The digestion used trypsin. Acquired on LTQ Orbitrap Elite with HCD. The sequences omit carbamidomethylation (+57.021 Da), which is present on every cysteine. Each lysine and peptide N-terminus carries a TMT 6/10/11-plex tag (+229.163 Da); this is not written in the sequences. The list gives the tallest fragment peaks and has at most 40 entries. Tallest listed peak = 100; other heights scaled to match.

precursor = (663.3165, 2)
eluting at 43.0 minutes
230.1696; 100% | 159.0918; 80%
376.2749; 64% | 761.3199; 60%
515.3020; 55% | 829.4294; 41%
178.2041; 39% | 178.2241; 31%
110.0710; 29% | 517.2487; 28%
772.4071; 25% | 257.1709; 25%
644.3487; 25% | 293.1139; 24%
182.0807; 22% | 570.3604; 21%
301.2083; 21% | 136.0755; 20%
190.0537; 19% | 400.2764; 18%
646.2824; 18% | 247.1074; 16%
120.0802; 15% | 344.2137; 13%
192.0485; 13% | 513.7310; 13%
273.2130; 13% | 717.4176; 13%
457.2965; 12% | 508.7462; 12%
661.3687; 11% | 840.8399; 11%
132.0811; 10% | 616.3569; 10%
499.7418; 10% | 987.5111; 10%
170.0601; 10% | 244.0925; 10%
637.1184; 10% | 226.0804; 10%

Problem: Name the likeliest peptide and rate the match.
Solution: AVDEQGWEY
Estimated confidence: high

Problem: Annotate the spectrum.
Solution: immonium Y at 136.0755, immonium W at 159.0918, y1 at 182.0807, cleaved tag at 230.1696, a1 at 273.2130, y2-18 at 293.1139, b1 at 301.2083, b2 at 400.2764, b3 at 515.3020, a4 at 616.3569, b4 at 644.3487, b5 at 772.4071, b6 at 829.4294

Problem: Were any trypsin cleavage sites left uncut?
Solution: There are none.

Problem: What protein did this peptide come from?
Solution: Dysferlin (Dysf, Q9ESD7), residues 1016 to 1024.

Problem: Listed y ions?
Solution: y1.

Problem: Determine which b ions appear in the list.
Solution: b1, b2, b3, b4, b5 and b6.